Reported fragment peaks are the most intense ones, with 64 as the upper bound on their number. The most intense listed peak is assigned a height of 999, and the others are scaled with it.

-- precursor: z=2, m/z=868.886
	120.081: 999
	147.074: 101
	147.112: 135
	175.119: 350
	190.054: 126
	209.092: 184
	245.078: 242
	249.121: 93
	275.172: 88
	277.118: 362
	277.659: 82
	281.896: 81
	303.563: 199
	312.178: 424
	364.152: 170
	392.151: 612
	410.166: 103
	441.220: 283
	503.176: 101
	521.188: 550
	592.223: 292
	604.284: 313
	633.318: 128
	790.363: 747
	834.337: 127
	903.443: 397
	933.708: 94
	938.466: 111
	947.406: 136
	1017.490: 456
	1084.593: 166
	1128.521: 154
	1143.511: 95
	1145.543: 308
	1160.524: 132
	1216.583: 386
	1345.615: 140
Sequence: (fo)-SEFEAQNIWYEHR
Confidence in the match: 0.90
Chemical formula: C78H105N21O25; Calculated monoisotopic mass: 1735.7590 Da; Intensity explained: 81%; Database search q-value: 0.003; From protein: Isocitrate dehydrogenase [NADP] cytoplasmic (IDH1, Q9XSG3); Protein positions: 237-249; Protein's organism: Bos taurus; Neutral mass: 1735.757 Da
Peaks accounted for:
F immonium: 120.081
y1: 175.119
b2: 245.078
internal-EF-CO: 249.121
internal-EF: 277.118
y2: 312.178
a3: 364.152
b3: 392.151
y3: 441.220
b4-H2O: 503.176
b4: 521.188
b5: 592.223
y4: 604.284
y5: 790.363
b7: 834.337
y6: 903.443
b8: 947.406
y7: 1017.490
y8-NH3: 1128.521
y8: 1145.543
y9: 1216.583
y10: 1345.615

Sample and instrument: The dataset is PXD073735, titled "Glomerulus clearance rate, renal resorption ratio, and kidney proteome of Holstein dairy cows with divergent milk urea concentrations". Origin (species): Bos taurus. Sample conditions: strain: German Holstein; material: kidney cortex and medulla; medium: total mixed ration, 15% crude protein. The digestion used trypsin. The data come from Q Exactive HF.